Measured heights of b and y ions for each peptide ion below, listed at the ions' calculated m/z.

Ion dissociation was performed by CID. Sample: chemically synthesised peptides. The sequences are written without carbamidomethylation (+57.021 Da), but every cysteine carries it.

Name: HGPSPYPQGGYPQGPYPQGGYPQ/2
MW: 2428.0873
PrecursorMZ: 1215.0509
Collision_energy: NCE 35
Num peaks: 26
407.1925 1 y3
521.2354 1 y5
639.2885 9 b6
746.3468 22 y7
864.3999 5 b8
921.4213 3 b9
954.9368 5 b18^2
978.4428 3 b10
983.4476 4 b19^2
1006.4629 6 y9
1011.9583 5 b20^2
1063.4844 26 y10
1093.4900 100 b21^2
1141.5061 71 b11
1142.0164 24 b22^2
1238.5588 2 b12
1288.5957 56 y12
1366.6174 31 b13
1423.6389 7 b14
1451.6591 2 y13
1508.6804 1 y14
1565.7019 4 y15
1683.7550 39 b16
1790.8132 11 y17
1908.8663 8 b18
1965.8878 2 b19

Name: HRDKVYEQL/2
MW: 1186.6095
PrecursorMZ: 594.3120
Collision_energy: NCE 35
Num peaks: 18
260.1605 9 y2
294.1673 11 b2
389.2031 4 y3
400.2141 4 b6^2
409.1942 13 b3
447.7320 2 y7^2
464.7354 16 b7^2
525.7825 3 y8^2
528.7647 100 b8^2
537.2892 47 b4
552.2664 9 y4
636.3576 26 b5
651.3348 2 y5
779.4298 8 y6
799.4210 28 b6
894.4567 8 y7
928.4636 39 b7
1050.5579 2 y8

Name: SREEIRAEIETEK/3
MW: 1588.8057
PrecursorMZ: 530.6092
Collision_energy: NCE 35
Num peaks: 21
244.1404 2 b2
276.1554 2 y2
373.1830 4 b3
377.2031 11 y3
386.2090 6 b6^2
421.7276 2 b7^2
486.2489 15 b8^2
488.2589 2 y8^2
502.2256 47 b4
506.2457 2 y4
542.7909 8 b9^2
544.8010 100 y9^2
607.3122 60 b10^2
609.3223 4 y10^2
615.3097 4 b5
619.3297 4 y5
657.8361 14 b11^2
673.8436 5 y11^2
722.3574 54 b12^2
748.3723 1 y6
819.4094 3 y7